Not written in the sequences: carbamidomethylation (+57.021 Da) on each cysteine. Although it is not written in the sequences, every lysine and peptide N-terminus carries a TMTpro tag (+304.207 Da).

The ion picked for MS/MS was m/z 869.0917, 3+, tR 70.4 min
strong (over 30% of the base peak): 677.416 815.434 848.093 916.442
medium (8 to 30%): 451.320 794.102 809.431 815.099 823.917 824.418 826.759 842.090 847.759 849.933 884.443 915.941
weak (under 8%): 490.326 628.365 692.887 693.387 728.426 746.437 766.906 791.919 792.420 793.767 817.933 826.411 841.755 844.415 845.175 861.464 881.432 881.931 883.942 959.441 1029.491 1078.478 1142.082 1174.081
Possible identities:
#1 KLEM(ox)EEM(ox)DDS(ph)PEK (prob. 99%)
Modified residues: oxidation on M4, oxidation on M7 and phosphorylation on S10
Calculated mass: 2604.2522 Da
Cleavages seen: 7 of 12
Protein: RNA-binding protein, putative (PF3D7_1454000, Q8IKT8)
Position in protein: 241-253
Organism: Plasmodium falciparum
Observed mass: 2604.253 Da
Residues whose order the peaks leave open: K1-E3, M4-E5, M7-D8, P11-E12
Annotation:
ion	m/z
y1	451.320
b3(2+)	490.326
b5(2+)	628.365
y3	677.416
b6(2+)	692.887
b6(2+) iso1	693.387
y4-H3PO4	746.437
b8(2+)	823.917
b8(2+) iso1	824.418
y4-H2O	826.411
y4	844.415
p-CH4SO(3+)	847.759
y5-H3PO4	861.464
b9(2+)	881.432
b9(2+) iso1	881.931
b10-H3PO4(2+)	915.941
b10-H3PO4(2+) iso1	916.442
y5	959.441

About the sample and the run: The origin of the sample is Plasmodium falciparum 3D7. Recorded for this sample: strain: 3D7; material: schizonts; treatment: compound 2 for 2 h then washout for 15 min; extract: phosphopeptides (SMOAC TiO2 and Fe-NTA), high pH reversed-phase fraction; tmt mix: PKG-GFP control, pkg T695A and pkg T695E lines (rapamycin treated), 3 biological x 2 technical replicates; fraction: 4. Digestion of the proteins employed trypsin. Data were collected with CID fragmentation on Orbitrap Eclipse.